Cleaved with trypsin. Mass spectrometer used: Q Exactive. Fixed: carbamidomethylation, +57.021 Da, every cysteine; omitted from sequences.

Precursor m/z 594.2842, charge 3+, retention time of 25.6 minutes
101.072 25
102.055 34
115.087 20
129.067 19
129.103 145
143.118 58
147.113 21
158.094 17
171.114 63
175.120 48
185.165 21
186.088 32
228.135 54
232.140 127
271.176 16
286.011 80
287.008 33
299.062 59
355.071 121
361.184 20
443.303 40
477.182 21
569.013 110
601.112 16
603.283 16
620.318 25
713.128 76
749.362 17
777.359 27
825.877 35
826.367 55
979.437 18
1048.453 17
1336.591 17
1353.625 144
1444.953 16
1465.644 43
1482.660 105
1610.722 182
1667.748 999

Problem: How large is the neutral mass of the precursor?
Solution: From (m/z − 1.00728) × 3 we get 1779.831 Da.

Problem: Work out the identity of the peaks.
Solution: 175.12 [y1 +R]; 232.14 [y2 +G]; 361.18 [y3 +E]; 620.32 [y5 +MK]; 749.36 [y6 +E]; 979.44 [y8 +TE]; 1353.63 [y11 +MSR]; 1482.66 [y12 +E]; 777.36 [y13²⁺ +A]; 1610.72 [y14 +G]; 1667.75 [y15 +G]; 171.11 [b2 +LG]; 228.14 [b3 +G]; 158.09 [y1-NH3]; 603.28 [y5-NH3]; 1336.59 [y11-NH3]; 1465.64 [y12-NH3]; 825.88 [y15-NH3²⁺]; 143.12 [a2]; 101.07 [internal GA-CO]; 129.07 [internal GA]; 186.09 [internal GGA]; 102.06 [Imm-E]

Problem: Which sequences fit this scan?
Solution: LGGAEMSRTEEMKEGR
ID confidence: confident, 99%